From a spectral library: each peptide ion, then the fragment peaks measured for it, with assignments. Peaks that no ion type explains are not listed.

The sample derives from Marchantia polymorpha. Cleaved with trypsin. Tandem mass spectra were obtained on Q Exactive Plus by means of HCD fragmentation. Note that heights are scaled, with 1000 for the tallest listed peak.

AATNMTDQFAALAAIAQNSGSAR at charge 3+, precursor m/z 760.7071
peak 115.09 41 <a2>; peak 120.08 156 <imm(F)>; peak 143.08 85 <b2>; peak 157.13 100 <internal AL-CO>; peak 175.12 96 <y1>; peak 185.13 137 <internal AL>; peak 200.10 54 <internal AQ>; peak 216.10 35 <internal TN>; peak 244.13 61 <b3>; peak 246.15 50 <y2>;
peak 256.16 131 <internal AAL>; peak 327.20 38 <internal AALA>; peak 333.19 57 <y3>; peak 351.17 49 <y7-H2O++>; peak 390.21 134 <y4>; peak 395.69 42 <y8++>; peak 477.24 174 <y5>; peak 489.21 96 <b5>; peak 574.25 47 <y6-NH3>; peak 591.28 357 <y6>;
peak 701.33 50 <y7-H2O>; peak 702.31 88 <y7-NH3>; peak 719.34 604 <y7>; peak 773.36 110 <y8-NH3>; peak 790.38 1000 <y8>; peak 833.34 48 <b8>; peak 903.46 484 <y9>; peak 962.40 36 <b9-H2O>; peak 963.38 41 <b9-NH3>; peak 974.50 385 <y10>;
peak 980.41 97 <b9>; peak 1033.43 35 <b10-H2O>; peak 1045.54 246 <y11>; peak 1051.44 126 <b10>; peak 1104.47 94 <b11-H2O>; peak 1105.46 118 <b11-NH3>; peak 1122.48 399 <b11>; peak 1158.62 54 <y12>; peak 1229.65 40 <y13>
Certainty: high